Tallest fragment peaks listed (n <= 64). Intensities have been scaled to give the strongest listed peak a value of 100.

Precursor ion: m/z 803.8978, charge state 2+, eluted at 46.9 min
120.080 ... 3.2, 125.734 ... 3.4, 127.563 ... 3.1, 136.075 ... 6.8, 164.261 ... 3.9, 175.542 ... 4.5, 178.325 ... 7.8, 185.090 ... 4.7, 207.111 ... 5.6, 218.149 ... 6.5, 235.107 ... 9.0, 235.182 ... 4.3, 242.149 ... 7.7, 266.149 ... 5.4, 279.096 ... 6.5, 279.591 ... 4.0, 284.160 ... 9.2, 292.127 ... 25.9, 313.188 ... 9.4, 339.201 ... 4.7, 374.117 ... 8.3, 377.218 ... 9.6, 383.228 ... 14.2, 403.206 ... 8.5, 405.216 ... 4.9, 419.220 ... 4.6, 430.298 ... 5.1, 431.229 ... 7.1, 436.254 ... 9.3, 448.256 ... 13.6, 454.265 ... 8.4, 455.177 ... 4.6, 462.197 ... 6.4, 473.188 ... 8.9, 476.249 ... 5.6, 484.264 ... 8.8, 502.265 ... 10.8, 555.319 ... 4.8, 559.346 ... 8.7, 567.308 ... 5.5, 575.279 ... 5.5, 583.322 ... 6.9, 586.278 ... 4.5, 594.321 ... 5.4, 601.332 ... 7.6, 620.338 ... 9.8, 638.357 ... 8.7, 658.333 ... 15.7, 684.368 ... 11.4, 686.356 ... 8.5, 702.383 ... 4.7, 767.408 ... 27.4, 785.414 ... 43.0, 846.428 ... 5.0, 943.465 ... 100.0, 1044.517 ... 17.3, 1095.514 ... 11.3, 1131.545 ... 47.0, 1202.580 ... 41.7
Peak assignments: {"y3 +PMR": 403.206, "y6 +PSA": 658.333, "y8 +ST": 846.428, "y9 +P": 943.465, "y10 +T": 1044.517, "y11 +S": 1131.545, "y12 +A": 1202.580, "b2 +YA": 235.107, "b3 +G": 292.127, "b4 +L": 405.216, "b5 +A": 476.249, "a2": 207.111, "a4": 377.218, "a5": 448.256, "internal PS": 185.090, "internal AGL": 242.149, "internal AGLA": 313.188, "Y immonium": 136.075}
Proposed sequence: YAGLASTPSTPSAPMR
Estimated probability: 99%
Formula: C69H111N19O23S; Theoretical neutral mass: 1605.7821 Da; Mass error: -0.6 ppm; Explained intensity: 50%; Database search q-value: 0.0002; Precursor neutral mass: 1605.781 Da

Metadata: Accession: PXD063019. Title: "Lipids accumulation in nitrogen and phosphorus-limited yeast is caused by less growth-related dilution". Species in the dataset: Yarrowia lipolytica and Rhodotorula toruloides. Protease for the digest: trypsin. Fragmentation by HCD.